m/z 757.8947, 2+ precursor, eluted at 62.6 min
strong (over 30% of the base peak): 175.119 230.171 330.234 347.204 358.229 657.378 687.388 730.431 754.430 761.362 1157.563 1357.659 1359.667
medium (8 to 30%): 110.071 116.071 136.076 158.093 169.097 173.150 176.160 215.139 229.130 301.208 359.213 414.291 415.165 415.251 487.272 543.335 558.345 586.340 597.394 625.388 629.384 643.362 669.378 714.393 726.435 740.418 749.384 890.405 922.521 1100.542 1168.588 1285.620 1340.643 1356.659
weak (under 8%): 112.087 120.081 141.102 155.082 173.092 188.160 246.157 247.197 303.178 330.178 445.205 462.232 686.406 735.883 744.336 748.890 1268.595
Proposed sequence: [+229.1629]-QGPLEPAMDTAR 0.99
Molecular formula: C61[13C]4H108N17[15N]O21S
Calculated monoisotopic mass: 1513.7762 Da
Mass error: -0.9 ppm
Explained intensity: 59%
Backbone bonds with an ion: 9 of 11
Stretches of unproven order: P3-L4, P6-A7
Peak annotations: R-NH3 immonium 112.09, internal PA-CO 141.10, internal GP 155.08, y1-NH3 158.09, internal PA 169.10, internal TA 173.09, y1 175.12, y2-NH3 229.13, cleaved tag 230.17, y2 246.16, y3-NH3 330.18, a1 330.23, y3 347.20, b1 358.23, internal PAMD 415.17, b2 415.25, y4-NH3 445.21, y4 462.23, a4 597.39, b4 625.39, a5 726.44, y7-NH3 744.34, precursor-H2O++ 748.89, precursor-NH3++ 749.38, b5 754.43, y7 761.36, y8 890.41, b7 922.52, y10 1100.54, y11 1157.56, b9 1168.59

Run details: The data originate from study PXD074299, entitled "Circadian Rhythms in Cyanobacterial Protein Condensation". The sample was prepared from Synechococcus elongatus PCC 7942 = FACHB-805. The sample: strain: PCC 7942; time: dawn; extract: insoluble pellet fraction. Protease: trypsin. Fragmentation: HCD; instrument: Orbitrap Fusion Lumos.